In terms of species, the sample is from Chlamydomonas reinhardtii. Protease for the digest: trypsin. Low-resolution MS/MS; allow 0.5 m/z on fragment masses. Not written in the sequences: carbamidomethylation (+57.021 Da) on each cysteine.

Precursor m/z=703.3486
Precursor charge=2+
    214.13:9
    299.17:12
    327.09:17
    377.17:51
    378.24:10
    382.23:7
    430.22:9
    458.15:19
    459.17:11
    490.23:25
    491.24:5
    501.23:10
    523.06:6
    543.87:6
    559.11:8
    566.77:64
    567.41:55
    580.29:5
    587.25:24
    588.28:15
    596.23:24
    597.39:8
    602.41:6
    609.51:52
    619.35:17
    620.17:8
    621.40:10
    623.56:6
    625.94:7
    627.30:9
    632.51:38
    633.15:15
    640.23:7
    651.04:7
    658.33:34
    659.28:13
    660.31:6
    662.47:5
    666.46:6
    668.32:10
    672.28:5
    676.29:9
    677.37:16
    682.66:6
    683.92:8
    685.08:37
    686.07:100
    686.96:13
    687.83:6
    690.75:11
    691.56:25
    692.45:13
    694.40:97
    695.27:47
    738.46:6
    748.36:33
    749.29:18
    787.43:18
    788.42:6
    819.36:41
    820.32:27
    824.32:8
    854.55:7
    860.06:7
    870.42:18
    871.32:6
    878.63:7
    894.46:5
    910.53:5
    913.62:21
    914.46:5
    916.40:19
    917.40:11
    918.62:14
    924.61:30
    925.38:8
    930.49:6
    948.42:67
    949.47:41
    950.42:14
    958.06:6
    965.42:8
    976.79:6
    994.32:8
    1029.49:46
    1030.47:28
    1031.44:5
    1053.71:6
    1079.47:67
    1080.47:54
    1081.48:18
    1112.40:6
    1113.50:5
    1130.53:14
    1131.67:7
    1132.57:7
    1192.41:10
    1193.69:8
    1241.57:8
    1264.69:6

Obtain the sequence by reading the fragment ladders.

Precursor m/z = 703.3486, charge = 2+, neutral mass = 1404.683 Da.

The y series is read from the C-terminus and starts from water plus a proton (19.018):
y(n) 377.17: +358.15 = a stretch of undetermined residues
y(n) 490.23: +113.06 = L/I
y(n) 619.35: +129.12 = E
y(n) 748.36: +129.01 = E
y(n) 819.36: +71.00 = A
y(n) 948.42: +129.06 = E
y(n) 1079.47: +131.05 = M
y(n) 1192.41: +112.94 = L/I
From the last y ion to the whole peptide (MH+): 213.28 = perhaps G + R, or N + V (order unknown)

From the N-terminus, the b series, with one proton (1.007) as its origin:
b(n) 214.13: +213.12 = perhaps G + R, or N + V (order unknown)
b(n) 327.09: +112.96 = L/I
b(n) 458.15: +131.06 = M
b(n) 587.25: +129.10 = E
b(n) 658.33: +71.08 = A
b(n) 787.43: +129.10 = E
b(n) 916.40: +128.97 = E
b(n) 1029.49: +113.09 = L/I
b(n) 1130.53: +101.04 = T
End of the b ladder to MH+ - H2O: 257.15 = perhaps A + W, or C(+57.02) + P, or E + K/Q, or R + T (order unknown)

Result: {213.12}LMEAEELT{257.15}, incomplete where a mass is shown. Mass does not tell L from I, so L stands for either.

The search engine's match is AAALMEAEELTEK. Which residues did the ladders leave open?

- AAA: calculated 213.111, observed 213.12
- EK: calculated 257.138, observed 257.15
Peptide mass: 1404.681 Da (calculated).

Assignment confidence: very strong
Marked peaks: b_3 214.13, a_4 299.17, b_4 327.09, y_3 377.17, y_3 13C 378.24, a_5 430.22, b_5 458.15, y_4 490.23, y_4 13C 491.24, b_6 587.25, y_5 619.35, y_5 13C 620.17, y_11(2+) 632.51, b_7-H2O 640.23, b_7 658.33, b_7 13C 659.28, precursor-H2O(2+) 694.40, y_6 748.36, y_6 13C 749.29, b_8 787.43, b_8 13C 788.42, y_7 819.36, y_7 13C 820.32, b_9 916.40, b_9 13C 917.40, y_8-H2O 930.49, y_8 948.42, y_8 13C 949.47, b_10 1029.49, b_10 13C 1030.47, y_9 1079.47, y_9 13C 1080.47, b_11 1130.53, b_11 13C 1131.67, y_10 1192.41, b_12-H2O 1241.57